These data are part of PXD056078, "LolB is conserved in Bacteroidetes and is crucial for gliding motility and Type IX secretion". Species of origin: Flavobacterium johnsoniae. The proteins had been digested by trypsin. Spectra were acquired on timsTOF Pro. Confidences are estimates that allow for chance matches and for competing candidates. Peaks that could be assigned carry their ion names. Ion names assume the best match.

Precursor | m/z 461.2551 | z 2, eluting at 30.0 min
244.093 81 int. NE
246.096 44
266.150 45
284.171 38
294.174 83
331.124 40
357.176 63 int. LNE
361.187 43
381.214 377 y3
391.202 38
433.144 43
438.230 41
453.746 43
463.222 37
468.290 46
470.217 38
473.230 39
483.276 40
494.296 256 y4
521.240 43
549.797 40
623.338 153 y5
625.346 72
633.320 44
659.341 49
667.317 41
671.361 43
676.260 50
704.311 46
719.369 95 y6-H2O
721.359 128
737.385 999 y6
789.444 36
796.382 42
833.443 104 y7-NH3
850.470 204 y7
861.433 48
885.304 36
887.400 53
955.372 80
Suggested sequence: ALNEISFK
Estimated confidence: 99%
Modifications: none; Molecular formula: C42H68N10O13; Explained intensity: 61%; Cleavages seen: 5 of 7; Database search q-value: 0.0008; Order not fixed by the main ion series: S6-K8